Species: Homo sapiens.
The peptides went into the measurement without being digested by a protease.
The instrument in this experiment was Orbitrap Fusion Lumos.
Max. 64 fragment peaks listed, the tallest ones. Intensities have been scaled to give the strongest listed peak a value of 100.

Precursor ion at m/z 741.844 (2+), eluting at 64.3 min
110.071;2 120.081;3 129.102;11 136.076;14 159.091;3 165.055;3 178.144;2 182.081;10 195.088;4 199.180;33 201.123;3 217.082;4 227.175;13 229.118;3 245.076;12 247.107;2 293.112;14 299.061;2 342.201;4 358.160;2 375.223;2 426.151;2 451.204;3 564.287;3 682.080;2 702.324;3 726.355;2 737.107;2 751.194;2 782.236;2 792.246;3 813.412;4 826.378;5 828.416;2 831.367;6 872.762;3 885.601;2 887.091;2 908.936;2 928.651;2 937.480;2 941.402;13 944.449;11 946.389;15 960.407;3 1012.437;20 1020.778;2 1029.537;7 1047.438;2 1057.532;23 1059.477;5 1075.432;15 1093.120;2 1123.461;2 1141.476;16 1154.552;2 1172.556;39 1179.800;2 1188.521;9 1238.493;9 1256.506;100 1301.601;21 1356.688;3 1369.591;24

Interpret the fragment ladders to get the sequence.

The precursor at m/z 741.844, charge 2+, has a neutral mass of 1481.673 Da.

We read the y series from the C-terminus, starting from water plus a proton (19.018):
y1 182.081: +163.063 = Y
y3 426.151: +244.070 = a gap that could be D + E, or M(+15.99) + P
y? 826.378: +400.227 = a stretch of undetermined residues
y? 941.402: +115.024 = D
y? 1012.437: +71.035 = A
y? 1141.476: +129.039 = E
y? 1256.506: +115.030 = D
y? 1369.591: +113.085 = L/I
MH+ - last y ion: 113.09 = L/I

Here is the b series, read from the N-terminus and starting from a proton (1.007):
b2 227.175: +226.168 = tentatively L/I + L/I
b3 342.201: +115.026 = D
b? 813.412: +471.211 = a stretch of undetermined residues
b? 944.449: +131.037 = M
b? 1057.532: +113.083 = L/I
b? 1172.556: +115.024 = D
b? 1301.601: +129.045 = E
Beyond the last b ion, up to the whole peptide (MH+, less water): 163.07 = Y

b 813.412 plus y 826.378 differs from the neutral mass plus two protons by 156.10 = R

The peptide that matches is ILDEADRMLDEY, with a calculated mass of 1481.671 Da. Telling L from I takes more than these masses.

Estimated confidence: 0.99
Identified fragments:
136.08  immonium Y
182.08  y1
199.18  a2
201.12  int(LD-CO)
217.08  int(DE-CO)
227.18  b2
229.12  int(LD)
245.08  int(DE)
293.11  y2-H2O
342.20  b3
358.16  int(LDE)
426.15  y3
813.41  b7
826.38  y6
941.40  y7
944.45  b8
1012.44  y8
1029.54  a9
1057.53  b9
1123.46  y9-H2O
1141.48  y9
1154.55  b10-H2O
1172.56  b10
1238.49  y10-H2O
1256.51  y10
1301.60  b11
1369.59  y11